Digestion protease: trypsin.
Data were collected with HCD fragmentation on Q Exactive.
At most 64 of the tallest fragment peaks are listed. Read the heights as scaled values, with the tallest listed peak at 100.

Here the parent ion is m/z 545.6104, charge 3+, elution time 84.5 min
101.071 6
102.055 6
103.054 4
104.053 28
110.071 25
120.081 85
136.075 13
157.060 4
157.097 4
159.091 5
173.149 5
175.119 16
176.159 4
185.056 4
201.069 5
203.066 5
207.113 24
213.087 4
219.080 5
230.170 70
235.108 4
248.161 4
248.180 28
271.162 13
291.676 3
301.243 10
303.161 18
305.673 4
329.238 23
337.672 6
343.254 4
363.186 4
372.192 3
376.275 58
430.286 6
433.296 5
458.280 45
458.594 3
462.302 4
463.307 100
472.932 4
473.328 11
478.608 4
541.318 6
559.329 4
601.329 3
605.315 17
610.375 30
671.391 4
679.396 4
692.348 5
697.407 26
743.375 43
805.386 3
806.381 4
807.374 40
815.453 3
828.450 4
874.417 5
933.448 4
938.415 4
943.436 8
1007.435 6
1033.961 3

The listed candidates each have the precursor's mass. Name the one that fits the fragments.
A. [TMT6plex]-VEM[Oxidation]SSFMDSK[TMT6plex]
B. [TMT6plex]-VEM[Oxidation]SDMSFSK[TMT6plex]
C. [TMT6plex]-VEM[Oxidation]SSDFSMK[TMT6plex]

Choice B ([TMT6plex]-VEM[Oxidation]SDMSFSK[TMT6plex]).

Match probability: 0.99
Explained peaks:
102.055 E immonium
104.053 M immonium
120.081 F immonium
185.056 int SD-H2O
201.069 int MS-H2O
203.066 int SD
207.113 int SF-CO
219.080 int MS
230.170 intact tag
235.108 int SF
301.243 a1
329.238 b1
376.275 y1
430.286 a2
458.280 b2
463.307 y2
541.318 b3-CH4SO
605.315 b3
610.375 y3
679.396 y4-H2O
692.348 b4
697.407 y4
743.375 b5-CH4SO
807.374 b5
828.450 y5
874.417 b6-CH4SO
938.415 b6
1007.435 b7-H2O